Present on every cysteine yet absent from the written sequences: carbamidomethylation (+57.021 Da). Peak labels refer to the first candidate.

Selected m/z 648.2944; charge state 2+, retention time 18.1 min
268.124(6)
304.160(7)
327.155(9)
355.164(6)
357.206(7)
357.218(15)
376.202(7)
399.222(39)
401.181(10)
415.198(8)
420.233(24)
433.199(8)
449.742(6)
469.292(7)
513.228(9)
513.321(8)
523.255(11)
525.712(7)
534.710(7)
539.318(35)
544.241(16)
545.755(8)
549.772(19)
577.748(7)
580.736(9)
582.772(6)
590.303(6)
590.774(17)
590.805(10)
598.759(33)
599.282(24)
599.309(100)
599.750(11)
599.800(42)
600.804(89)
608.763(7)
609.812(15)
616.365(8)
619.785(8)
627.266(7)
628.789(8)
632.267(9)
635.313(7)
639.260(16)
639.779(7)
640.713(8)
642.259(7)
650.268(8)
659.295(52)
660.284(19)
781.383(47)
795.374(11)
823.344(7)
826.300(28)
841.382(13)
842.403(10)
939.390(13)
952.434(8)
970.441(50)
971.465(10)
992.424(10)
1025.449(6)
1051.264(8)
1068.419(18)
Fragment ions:
mz,ion
304.160,y2 +ER
433.199,y3 +E
659.295,y5 +PE
826.300,y6 +S(+79.97)
939.390,y7 +L
1068.419,y8 +E
534.710,y8^2
598.759,y9^2 +K
357.218,b3 +VKE
992.424,b8
415.198,y3-H2O
544.241,y4-H2O
642.259,y5-NH3
970.441,y8-H3PO4
525.712,y8-H2O^2
549.772,y9-H3PO4^2
539.318,b5-H3PO4
599.309,parent-H3PO4^2
639.779,parent-NH3^2
Potential peptides: {"VKELS(+79.97)PEEER": "firm"}
Modified residues: phosphorylation on S5 | Chemical formula: C51H87N14O23P | Calculated monoisotopic mass: 1294.5806 Da | Explained intensity: 41% | Bond coverage: 7 of 9 | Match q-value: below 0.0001 | Taxon: Homo sapiens | Stretches of unproven order: P6-E7, E9-R10

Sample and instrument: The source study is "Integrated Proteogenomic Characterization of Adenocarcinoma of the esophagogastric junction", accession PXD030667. Sample: Homo sapiens. Proteins were cut into peptides with trypsin. The experiment used autoflex as its mass spectrometer.